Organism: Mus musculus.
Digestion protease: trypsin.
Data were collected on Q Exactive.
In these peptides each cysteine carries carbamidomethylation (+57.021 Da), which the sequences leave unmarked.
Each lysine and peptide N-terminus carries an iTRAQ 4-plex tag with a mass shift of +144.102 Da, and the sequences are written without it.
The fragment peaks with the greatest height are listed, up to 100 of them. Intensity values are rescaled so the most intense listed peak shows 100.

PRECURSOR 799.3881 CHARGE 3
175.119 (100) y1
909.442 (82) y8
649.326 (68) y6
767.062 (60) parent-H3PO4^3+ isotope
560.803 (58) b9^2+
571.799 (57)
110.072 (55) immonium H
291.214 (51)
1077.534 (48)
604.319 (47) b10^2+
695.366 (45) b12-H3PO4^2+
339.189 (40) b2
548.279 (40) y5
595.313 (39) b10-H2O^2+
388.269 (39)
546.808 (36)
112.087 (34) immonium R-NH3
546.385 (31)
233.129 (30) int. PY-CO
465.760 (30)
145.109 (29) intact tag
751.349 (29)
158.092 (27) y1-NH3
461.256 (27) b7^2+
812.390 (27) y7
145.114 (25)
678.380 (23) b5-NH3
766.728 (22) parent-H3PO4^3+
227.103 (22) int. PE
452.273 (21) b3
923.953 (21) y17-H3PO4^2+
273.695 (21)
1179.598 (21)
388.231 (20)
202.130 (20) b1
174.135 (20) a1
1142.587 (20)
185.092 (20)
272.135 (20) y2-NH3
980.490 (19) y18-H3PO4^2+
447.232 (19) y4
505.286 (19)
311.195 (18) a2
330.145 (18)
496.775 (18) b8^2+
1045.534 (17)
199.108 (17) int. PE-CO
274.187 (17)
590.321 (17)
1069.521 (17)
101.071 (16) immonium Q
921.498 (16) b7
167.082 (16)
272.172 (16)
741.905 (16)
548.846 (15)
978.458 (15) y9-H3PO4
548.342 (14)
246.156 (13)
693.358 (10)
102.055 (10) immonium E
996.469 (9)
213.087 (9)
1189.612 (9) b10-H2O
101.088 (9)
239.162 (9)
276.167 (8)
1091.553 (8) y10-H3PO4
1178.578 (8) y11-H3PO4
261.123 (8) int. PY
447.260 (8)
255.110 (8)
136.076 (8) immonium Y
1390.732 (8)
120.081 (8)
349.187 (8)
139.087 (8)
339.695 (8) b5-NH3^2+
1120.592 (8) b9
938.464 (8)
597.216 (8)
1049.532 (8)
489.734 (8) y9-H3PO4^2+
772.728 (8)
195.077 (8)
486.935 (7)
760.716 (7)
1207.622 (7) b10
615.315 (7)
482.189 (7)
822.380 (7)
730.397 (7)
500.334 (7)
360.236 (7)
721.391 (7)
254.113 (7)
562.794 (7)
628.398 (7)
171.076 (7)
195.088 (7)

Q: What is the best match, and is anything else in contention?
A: GHLSRPEAQSLS[Phospho]PYTTSANR
Assignment confidence: near certain
Close rivals: nothing close

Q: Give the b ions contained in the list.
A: b1, b2, b3, b7, b8, b9 and b10.

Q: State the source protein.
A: Metastasis-associated protein MTA2 (Mta2, Q9R190), residues 424 to 443.

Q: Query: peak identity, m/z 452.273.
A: It is b3 at m/z 452.273: the first 3 residues (GHL), charge 1+.